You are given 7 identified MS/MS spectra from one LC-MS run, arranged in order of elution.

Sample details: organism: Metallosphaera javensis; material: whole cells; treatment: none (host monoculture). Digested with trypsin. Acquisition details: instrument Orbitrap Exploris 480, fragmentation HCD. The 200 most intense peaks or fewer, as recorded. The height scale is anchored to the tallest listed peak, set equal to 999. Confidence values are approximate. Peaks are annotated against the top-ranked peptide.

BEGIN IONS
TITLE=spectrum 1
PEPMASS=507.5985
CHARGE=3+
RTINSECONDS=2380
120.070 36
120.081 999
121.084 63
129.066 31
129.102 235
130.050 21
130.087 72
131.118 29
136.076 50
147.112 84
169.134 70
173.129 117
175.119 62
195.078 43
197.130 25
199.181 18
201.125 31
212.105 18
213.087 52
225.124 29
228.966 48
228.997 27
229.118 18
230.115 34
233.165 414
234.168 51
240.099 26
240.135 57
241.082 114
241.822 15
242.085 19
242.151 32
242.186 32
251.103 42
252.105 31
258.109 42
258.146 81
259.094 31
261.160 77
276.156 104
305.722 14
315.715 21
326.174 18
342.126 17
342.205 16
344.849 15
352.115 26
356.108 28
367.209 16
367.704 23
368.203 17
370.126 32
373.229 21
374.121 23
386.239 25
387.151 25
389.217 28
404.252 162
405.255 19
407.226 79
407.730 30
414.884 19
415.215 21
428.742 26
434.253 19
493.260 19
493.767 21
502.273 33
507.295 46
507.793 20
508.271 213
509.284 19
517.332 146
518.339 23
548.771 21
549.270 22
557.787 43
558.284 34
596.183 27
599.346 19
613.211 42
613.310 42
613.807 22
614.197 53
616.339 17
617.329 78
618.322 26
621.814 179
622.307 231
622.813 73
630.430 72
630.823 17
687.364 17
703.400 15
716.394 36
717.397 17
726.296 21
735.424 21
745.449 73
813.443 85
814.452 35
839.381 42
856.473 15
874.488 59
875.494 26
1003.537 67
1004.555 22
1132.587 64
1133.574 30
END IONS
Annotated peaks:
y1	147.112
y2	276.156
y3	404.252
y4	517.332
y5	630.430
y5 2+	315.715
y10 2+	630.823
y11 2+	687.364
b2	261.160
y1-H2O	129.102
y1-NH3	130.087
y2-H2O	258.146
y3-H2O	386.239
y7-NH3	856.473
y7-NH3 2+	428.742
y8-NH3 2+	493.260
y9-NH3 2+	557.787
y10-H2O 2+	621.814
y10-NH3 2+	622.307
a2	233.165
int(EE-H2O)	241.082
int(LK)	242.186
int(EE)	259.094
imm F	120.081
imm F 13C	121.084
a2 13C	234.168
int(EE-H2O) 13C	242.085
y3 13C	405.255
y4 13C	518.339
y9-NH3 2+ 13C	558.284
y10-NH3 2+ 13C	622.813
Putative peptide: FLEEEENILKEK
How sure: 99%
Close rivals: n/a
Bond coverage: 7 of 11
Residues whose order the peaks leave open: E3-N7

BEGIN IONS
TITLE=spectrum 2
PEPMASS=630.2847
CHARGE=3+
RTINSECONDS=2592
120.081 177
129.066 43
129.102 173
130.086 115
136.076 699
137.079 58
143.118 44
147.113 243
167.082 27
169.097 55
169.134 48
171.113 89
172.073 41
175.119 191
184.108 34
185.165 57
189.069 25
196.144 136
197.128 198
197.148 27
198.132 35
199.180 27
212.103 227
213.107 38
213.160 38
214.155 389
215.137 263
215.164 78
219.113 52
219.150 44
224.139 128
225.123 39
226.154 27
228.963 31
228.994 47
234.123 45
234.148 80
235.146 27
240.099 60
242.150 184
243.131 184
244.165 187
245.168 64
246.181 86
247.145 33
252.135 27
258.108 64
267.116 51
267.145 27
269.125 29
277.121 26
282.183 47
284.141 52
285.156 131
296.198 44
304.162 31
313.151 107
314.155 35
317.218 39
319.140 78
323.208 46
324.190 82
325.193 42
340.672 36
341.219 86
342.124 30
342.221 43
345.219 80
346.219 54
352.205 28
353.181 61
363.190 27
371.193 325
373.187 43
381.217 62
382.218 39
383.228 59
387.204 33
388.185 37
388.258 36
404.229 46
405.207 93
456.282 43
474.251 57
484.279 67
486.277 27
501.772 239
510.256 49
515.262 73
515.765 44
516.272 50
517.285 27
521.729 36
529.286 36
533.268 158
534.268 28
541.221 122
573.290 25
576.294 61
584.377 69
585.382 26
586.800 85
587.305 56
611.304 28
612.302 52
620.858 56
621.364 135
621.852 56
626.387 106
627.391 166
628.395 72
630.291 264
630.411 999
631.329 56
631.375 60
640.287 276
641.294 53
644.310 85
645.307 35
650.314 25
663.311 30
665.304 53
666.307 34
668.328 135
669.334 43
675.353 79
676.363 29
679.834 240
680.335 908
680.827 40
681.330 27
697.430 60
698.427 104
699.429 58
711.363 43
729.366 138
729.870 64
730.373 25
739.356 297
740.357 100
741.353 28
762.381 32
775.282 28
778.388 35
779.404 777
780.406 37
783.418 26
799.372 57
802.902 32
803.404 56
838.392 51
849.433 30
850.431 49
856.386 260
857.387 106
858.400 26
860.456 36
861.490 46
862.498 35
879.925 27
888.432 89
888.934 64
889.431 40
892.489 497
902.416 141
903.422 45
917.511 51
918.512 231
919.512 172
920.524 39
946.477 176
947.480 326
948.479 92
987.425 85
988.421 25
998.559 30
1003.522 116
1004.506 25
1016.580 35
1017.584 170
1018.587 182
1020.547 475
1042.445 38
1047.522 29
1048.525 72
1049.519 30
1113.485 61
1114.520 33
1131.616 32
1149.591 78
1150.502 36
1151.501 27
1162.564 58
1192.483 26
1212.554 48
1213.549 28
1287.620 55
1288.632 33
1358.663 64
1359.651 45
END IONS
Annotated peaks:
y1	147.113
y2	234.148
y3	363.190
y4	510.256
y5	611.304
y6	668.328
y7	799.372
y8	856.386
y9	987.425
y10	1150.502
b3	342.124
b6	541.221
b7	640.287
b8	739.356
b9	902.416
y1-H2O	129.102
y1-NH3	130.086
y6-H2O	650.314
y8-H2O	838.392
b8-CH4SO	675.353
a8	711.363
imm F	120.081
imm Y	136.076
imm Y 13C	137.079
b7 13C	641.294
y6 13C	669.334
b8-CH4SO 13C	676.363
b8 13C	740.357
y8 13C	857.387
b9 13C	903.422
y9 13C	988.421
y10 13C	1151.501
Putative peptide: M[+15.9949]GHAGAVVYMGMGTFESK
How sure: 98%
Close rivals: n/a
Bond coverage: 13 of 17
Residues whose order the peaks leave open: M1-H3, A4-A6

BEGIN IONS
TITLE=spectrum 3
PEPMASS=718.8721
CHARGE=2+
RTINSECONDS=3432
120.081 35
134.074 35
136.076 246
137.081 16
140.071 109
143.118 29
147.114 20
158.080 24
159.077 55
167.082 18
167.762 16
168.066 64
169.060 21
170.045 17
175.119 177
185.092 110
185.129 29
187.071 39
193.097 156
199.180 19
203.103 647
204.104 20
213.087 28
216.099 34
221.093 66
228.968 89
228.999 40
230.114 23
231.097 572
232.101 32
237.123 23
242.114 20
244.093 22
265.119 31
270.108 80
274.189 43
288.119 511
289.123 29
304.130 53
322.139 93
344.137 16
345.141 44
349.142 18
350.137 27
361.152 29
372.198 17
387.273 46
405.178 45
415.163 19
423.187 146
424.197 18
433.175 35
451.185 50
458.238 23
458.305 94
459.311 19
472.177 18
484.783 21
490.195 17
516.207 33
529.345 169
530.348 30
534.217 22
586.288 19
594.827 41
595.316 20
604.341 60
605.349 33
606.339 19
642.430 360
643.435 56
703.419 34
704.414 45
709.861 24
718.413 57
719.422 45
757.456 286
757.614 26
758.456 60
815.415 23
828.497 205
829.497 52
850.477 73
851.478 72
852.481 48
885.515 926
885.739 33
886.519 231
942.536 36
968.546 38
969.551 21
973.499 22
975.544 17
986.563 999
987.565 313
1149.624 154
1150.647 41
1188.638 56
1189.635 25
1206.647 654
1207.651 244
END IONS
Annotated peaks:
y1	175.119
y2	274.189
y3	387.273
y4	458.305
y5	529.345
y6	642.430
y7	757.456
y8	828.497
y9	885.515
y10	986.563
y11	1149.624
y12	1206.647
b2	231.097
b3	288.119
b4	451.185
y10-H2O	968.546
y10-H2O 2+	484.783
y12-H2O	1188.638
y12-H2O 2+	594.827
y12-NH3 2+	595.316
b2-H2O	213.087
b3-H2O	270.108
b4-H2O	433.175
b5-H2O	534.217
a2	203.103
a4	423.187
prec-H2O 2+	709.861
int(TG)	159.077
int(EG-H2O)	169.060
int(LA)	185.129
int(EG)	187.071
int(GY-CO)	193.097
int(GY)	221.093
int(TGA)	230.114
int(YT-CO)	237.123
int(GAD)	244.093
int(YT)	265.119
int(GYT-H2O)	304.130
int(GYT)	322.139
int(TGAD)	345.141
int(EGY)	350.137
imm Y	136.076
imm Y 13C	137.081
a2 13C	204.104
b2 13C	232.101
b3 13C	289.123
y4 13C	459.311
y5 13C	530.348
y6 13C	643.435
y7 13C	758.456
y8 13C	829.497
y9 13C	886.519
y10-H2O 13C	969.551
y10 13C	987.565
y12-H2O 13C	1189.635
y12 13C	1207.651
Putative peptide: TEGYTGADLAALVR
How sure: 99%
Close rivals: n/a
Bond coverage: 12 of 13
Residues whose order the peaks leave open: T1-E2

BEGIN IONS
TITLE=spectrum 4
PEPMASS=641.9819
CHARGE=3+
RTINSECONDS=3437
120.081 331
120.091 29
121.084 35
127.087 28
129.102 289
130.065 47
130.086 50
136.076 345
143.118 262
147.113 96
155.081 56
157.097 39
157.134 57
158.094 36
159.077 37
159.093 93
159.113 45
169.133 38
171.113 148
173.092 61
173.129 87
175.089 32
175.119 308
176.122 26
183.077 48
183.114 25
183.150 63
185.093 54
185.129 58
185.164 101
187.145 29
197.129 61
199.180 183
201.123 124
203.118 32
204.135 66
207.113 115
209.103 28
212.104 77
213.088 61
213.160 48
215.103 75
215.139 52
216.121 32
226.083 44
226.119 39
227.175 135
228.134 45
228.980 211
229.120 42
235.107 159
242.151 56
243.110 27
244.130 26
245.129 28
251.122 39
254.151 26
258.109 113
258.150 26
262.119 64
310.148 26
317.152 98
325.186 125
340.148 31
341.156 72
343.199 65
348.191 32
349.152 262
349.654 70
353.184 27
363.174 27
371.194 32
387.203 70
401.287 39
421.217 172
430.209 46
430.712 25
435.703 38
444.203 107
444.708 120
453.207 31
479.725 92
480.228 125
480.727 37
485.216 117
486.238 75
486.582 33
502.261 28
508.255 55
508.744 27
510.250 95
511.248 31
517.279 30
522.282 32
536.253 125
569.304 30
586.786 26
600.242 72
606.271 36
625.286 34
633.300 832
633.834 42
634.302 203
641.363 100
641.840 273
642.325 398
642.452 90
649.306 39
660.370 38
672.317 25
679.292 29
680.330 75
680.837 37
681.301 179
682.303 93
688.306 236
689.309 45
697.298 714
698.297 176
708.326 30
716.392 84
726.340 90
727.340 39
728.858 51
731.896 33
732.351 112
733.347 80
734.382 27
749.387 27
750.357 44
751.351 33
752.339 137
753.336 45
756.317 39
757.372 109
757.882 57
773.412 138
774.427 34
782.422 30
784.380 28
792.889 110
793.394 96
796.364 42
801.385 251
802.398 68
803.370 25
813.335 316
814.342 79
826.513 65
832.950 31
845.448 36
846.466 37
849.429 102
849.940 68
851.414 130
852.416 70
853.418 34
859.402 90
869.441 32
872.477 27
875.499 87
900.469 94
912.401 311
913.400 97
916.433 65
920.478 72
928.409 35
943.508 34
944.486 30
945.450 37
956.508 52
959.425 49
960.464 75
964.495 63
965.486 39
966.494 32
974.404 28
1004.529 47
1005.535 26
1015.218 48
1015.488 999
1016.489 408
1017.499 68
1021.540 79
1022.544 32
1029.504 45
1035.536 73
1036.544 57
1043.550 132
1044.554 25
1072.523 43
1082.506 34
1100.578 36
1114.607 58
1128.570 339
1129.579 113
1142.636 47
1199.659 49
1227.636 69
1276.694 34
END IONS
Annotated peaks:
y1	175.119
y3	485.216
y3 2+	243.110
y4	600.242
y5	697.298
y5 2+	349.152
y6	796.364
b2	157.097
b6	688.306
b7	801.385
b8	900.469
b9	1015.488
b10	1128.570
b11	1227.636
y1-NH3	158.094
y3-CH4SO	421.217
y5-CH4SO	633.300
y5-H2O	679.292
y5-CH4SO 2+	317.152
y5-H2O 2+	340.148
y7-CH4SO	845.448
b14-H2O 2+	792.889
a2	129.102
a10	1100.578
imm Y	136.076
y1 13C	176.122
y5 2+ 13C	349.654
y5-CH4SO 13C	634.302
b6 13C	689.309
y5 13C	698.297
b14-H2O 2+ 13C	793.394
b9 13C	1016.489
b9 13C2	1017.499
b10 13C	1129.579
Putative peptide: GVMREDIVDLVPDYM[+15.9949]R
How sure: 99%
Close rivals: n/a
Bond coverage: 10 of 15
Residues whose order the peaks leave open: G1-V2, M3-D6, Y14-M15

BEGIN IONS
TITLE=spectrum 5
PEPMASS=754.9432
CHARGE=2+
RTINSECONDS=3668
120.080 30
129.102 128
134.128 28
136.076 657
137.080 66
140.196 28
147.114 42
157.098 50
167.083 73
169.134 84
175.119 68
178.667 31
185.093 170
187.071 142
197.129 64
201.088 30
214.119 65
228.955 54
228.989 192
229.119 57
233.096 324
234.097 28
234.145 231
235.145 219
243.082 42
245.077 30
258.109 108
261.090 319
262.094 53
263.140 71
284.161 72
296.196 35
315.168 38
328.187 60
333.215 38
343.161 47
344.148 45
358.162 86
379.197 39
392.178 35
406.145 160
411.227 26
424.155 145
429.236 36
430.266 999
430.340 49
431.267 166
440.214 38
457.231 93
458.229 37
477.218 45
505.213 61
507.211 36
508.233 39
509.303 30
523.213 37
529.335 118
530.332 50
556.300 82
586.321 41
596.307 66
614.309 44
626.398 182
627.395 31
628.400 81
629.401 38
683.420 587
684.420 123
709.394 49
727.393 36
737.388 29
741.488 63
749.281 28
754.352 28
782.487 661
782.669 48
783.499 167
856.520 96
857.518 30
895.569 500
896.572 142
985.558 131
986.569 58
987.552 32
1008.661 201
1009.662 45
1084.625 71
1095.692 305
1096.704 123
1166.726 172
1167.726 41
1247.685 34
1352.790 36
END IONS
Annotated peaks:
y1	175.119
y6	626.398
y7	683.420
y8	782.487
y9	895.569
y10	1008.661
y11	1095.692
y12	1166.726
y14	1352.790
b2	157.098
b3	214.119
b4	343.161
b7	614.309
b8	727.393
b7-H2O	596.307
b8-H2O	709.394
a2	129.102
a4	315.168
a7	586.321
int(GEA)	258.109
y7 13C	684.420
y9 13C	896.572
y10 13C	1009.662
y11 13C	1096.704
y12 13C	1167.726
Putative peptide: GVGEASLIVGPAAIVR
How sure: 99%
Close rivals: n/a
Bond coverage: 10 of 15
Residues whose order the peaks leave open: G1-V2, P11-V15

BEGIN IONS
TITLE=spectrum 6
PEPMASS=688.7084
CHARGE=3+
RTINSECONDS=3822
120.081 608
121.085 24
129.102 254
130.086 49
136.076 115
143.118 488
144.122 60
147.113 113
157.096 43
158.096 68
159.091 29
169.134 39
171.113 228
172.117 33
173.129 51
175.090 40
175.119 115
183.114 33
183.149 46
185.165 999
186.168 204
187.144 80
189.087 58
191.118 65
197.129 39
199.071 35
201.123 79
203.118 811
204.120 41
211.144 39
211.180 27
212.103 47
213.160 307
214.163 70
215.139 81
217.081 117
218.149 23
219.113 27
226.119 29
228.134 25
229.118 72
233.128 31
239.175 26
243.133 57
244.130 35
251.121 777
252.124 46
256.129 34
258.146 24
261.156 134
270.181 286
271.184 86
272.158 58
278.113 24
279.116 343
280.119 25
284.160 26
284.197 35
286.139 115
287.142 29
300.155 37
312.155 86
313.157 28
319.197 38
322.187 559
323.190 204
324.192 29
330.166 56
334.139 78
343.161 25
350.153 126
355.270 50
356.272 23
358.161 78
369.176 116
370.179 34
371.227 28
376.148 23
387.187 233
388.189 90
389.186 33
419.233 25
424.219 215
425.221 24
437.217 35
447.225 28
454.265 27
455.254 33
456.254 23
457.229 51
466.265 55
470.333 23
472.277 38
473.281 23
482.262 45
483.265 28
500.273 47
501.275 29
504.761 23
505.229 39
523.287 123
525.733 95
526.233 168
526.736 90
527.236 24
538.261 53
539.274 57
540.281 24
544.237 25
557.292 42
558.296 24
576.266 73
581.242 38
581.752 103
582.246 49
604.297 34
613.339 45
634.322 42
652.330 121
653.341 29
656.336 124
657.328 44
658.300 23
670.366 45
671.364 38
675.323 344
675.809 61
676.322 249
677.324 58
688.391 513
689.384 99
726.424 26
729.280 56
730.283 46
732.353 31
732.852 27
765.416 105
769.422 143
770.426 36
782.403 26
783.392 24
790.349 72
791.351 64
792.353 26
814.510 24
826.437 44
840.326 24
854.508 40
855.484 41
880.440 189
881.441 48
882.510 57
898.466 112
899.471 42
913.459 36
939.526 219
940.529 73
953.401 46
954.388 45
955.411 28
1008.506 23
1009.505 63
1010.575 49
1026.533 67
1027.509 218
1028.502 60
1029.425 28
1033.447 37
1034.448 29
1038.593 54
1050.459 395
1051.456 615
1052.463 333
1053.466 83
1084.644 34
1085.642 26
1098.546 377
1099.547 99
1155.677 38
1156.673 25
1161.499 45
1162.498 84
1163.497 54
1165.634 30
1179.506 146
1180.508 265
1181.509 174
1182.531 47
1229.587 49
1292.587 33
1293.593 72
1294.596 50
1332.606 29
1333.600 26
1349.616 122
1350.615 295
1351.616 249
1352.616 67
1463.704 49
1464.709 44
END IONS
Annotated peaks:
y1	147.113
y2	218.149
y3	319.197
y4	466.265
y5	613.339
y6	726.424
y8	898.466
y9	1026.533
y14 2+	769.422
b10	1038.593
y1-H2O	129.102
y1-NH3	130.086
y2-NH3	201.123
y9-H2O	1008.506
y9-NH3	1009.505
y9-H2O 2+	504.761
imm F	120.081
imm F 13C	121.085
y8 13C	899.471
Putative peptide: VVDRGDIIGIQGDLFFTAK
How sure: 90%
Close rivals: n/a
Bond coverage: 9 of 18
Residues whose order the peaks leave open: V1-G5, D6-I10, G12-D13
Further peaks fit a co-eluting peptide: LVGIDTLGIEPYDHTDFR (3+, m/z 687.68): y1 175.119, b2 213.160, b3 270.181, y2 322.187, y3 437.217, y4 538.261, y5 675.323, y6 790.349, y8 1050.459, y9 1179.506, y10 1292.587, y11 1349.616

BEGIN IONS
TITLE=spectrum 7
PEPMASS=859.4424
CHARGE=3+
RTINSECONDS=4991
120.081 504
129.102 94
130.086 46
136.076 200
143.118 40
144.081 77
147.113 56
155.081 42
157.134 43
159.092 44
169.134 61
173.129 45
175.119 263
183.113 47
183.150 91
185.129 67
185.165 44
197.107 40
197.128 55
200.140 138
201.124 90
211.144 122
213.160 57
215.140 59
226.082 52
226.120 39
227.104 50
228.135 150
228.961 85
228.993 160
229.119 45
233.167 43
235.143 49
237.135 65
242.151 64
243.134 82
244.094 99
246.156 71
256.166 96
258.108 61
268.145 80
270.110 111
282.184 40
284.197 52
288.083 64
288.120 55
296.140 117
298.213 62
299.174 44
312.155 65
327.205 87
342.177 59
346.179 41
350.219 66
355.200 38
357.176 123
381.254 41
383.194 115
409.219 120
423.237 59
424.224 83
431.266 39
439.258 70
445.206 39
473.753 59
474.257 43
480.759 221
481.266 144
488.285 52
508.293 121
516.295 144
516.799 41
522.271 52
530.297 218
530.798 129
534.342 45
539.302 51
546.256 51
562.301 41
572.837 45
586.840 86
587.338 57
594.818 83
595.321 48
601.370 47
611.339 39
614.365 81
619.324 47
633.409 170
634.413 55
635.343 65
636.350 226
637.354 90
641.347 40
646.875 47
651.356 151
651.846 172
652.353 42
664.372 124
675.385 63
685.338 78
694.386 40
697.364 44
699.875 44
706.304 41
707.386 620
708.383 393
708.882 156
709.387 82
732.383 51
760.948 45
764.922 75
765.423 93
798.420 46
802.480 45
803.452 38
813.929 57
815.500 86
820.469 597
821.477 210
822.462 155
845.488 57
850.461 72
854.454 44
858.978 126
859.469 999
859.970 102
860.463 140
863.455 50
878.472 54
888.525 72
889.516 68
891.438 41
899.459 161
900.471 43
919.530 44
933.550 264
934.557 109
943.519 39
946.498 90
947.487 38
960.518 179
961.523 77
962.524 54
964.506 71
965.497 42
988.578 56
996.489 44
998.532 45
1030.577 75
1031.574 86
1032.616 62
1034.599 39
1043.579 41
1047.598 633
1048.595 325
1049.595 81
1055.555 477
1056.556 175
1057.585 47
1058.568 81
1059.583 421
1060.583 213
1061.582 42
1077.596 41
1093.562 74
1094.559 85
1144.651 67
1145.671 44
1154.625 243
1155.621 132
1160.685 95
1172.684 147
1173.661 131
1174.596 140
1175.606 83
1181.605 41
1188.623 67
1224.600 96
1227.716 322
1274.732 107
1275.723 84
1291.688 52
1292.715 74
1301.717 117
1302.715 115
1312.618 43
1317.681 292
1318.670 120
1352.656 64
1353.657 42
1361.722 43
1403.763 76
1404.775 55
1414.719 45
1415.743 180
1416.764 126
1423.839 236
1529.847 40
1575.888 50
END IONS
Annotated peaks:
y1	175.119
y3	423.237
y6	664.372
y7	850.461
y8	964.506
y9	1093.562
y10	1224.600
y12	1352.656
b2	237.135
b3	350.219
b5	534.342
b6	633.409
b10	1077.596
b10 2+	539.302
b12 2+	641.347
y8-H2O	946.498
y8-NH3	947.487
y8-H2O 2+	473.753
b9-H2O	988.578
b10-H2O	1059.583
b10-H2O 2+	530.297
imm F	120.081
imm W	159.092
y8-H2O 2+ 13C	474.257
b10-H2O 2+ 13C	530.798
b6 13C	634.413
b10-H2O 13C	1060.583
b10-H2O 13C2	1061.582
y9 13C	1094.559
y12 13C	1353.657
Putative peptide: VHLIAVPEFAFGAMENWGAITFR
How sure: 99%
Close rivals: n/a
Bond coverage: 14 of 22
Residues whose order the peaks leave open: V1-H2, I4-A5, P7-A10, G18-I20, T21-F22
Further peaks fit a co-eluting peptide: DGDLAAYLAPIIDQEVSSILNQVK (3+, m/z 858.12): y1 147.113, b3 288.083, y4 488.285, y5 601.370, b7 706.304